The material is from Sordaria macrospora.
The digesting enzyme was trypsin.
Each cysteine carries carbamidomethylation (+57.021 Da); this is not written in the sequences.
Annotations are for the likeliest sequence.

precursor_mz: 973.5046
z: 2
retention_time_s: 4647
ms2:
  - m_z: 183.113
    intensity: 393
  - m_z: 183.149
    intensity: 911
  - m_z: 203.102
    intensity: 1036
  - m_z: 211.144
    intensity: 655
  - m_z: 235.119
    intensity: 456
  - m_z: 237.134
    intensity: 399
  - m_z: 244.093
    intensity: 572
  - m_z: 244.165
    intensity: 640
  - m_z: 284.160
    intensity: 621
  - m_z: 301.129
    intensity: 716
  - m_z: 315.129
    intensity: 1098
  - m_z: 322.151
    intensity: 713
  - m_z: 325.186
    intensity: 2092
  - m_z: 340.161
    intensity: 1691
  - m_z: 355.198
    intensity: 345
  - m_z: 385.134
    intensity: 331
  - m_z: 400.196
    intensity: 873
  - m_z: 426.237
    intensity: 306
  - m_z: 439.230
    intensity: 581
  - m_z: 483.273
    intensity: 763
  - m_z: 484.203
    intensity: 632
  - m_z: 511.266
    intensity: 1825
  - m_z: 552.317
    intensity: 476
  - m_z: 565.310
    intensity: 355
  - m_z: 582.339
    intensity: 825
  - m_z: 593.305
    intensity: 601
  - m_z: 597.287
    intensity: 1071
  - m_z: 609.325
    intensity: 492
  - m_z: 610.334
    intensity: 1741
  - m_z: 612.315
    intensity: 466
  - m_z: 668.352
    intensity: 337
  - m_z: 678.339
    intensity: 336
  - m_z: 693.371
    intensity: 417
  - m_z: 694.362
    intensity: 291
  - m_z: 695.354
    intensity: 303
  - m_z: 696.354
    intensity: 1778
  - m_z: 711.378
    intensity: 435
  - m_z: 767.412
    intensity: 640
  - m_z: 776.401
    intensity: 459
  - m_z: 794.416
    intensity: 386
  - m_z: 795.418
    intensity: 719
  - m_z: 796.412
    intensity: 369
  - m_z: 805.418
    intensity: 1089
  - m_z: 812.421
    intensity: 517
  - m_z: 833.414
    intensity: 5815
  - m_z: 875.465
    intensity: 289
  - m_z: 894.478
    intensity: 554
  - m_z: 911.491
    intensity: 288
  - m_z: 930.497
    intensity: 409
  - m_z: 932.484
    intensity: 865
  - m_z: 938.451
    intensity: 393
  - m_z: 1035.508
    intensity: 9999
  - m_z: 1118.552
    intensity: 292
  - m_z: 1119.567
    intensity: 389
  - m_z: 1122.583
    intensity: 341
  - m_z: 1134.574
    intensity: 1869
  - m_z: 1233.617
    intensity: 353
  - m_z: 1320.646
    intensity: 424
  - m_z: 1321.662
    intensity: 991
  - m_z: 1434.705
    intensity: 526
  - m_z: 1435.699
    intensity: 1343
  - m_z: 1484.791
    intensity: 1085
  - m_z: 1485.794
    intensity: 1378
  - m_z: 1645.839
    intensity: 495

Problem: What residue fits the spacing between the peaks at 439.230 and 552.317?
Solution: Measured gap 113.087 versus residue mass 113.084: a match to leucine or isoleucine (L/I).

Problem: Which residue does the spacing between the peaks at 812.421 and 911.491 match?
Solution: The observed gap, 99.070, agrees with the residue mass of valine (V), 99.068.

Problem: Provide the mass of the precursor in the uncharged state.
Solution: Evaluating 2 × (m/z − 1.00728) gives 1944.995 Da.

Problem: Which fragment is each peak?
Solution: y2 = 203.102; y3 = 340.161; y4 = 439.230; y5 = 552.317; y9 = 938.451; y10 = 1035.508; y11 = 1134.574; y12 = 1320.646; y13 = 1434.705; b7 = 812.421; b8 = 911.491; y3-18 = 322.151; b2-18 = 183.113; b3-18 = 284.160; b6-17 = 609.325; b7-18 = 794.416; b7-17 = 795.418; b8-17 = 894.478; int PIN = 325.186; int PGDD = 385.134; int NWV = 400.196; int TPIN = 426.237; int PGDDV = 484.203; int PINW = 511.266; int PGDDVI = 597.287; int PINWV = 610.334

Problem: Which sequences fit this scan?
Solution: VTTPINWVPGDDVIVHPS (0.99)

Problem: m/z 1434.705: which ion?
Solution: m/z 1434.705 = y13; the last 13 residues (NWVPGDDVIVHPS), charge 1+.

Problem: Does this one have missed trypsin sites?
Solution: No, none.

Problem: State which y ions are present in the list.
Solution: y2, y3, y4, y5, y9, y10, y11, y12 and y13.